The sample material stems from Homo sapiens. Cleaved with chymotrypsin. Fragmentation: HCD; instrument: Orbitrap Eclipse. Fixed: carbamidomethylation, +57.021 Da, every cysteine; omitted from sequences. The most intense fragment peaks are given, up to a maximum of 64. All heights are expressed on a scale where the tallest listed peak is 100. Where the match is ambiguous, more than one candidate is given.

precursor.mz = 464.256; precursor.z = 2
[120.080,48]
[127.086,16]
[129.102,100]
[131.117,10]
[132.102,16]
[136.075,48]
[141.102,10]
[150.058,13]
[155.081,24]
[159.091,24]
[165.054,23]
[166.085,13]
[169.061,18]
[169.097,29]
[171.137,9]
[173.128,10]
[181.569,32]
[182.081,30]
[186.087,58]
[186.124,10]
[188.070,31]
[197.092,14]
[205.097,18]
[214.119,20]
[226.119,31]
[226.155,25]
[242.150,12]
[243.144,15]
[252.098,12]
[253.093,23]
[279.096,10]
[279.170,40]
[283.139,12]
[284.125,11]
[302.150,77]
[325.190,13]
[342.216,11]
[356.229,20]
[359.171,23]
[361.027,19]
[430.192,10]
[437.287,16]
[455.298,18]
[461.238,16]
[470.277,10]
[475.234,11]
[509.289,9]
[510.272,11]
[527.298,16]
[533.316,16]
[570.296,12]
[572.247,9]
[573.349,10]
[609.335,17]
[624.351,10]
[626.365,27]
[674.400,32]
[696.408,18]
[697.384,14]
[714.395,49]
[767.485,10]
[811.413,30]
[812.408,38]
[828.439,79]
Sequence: VNKINGPW
Match probability: 99%
PTMs: none; Intensity explained: 32%; Backbone bonds with an ion: 7 of 7; Protein's organism: Homo sapiens; Residues whose order the peaks leave open: none
Fragment matches:
mz,ion
159.091,imm. W
186.124,a2
197.092,b2-NH3
205.097,y1
214.119,b2
302.150,y2
325.190,b3-NH3
342.216,b3
356.229,NKI internal
359.171,y3
437.287,b4-H2O
455.298,b4
609.335,b6-NH3
626.365,b6
714.395,y6
811.413,y7-NH3
828.439,y7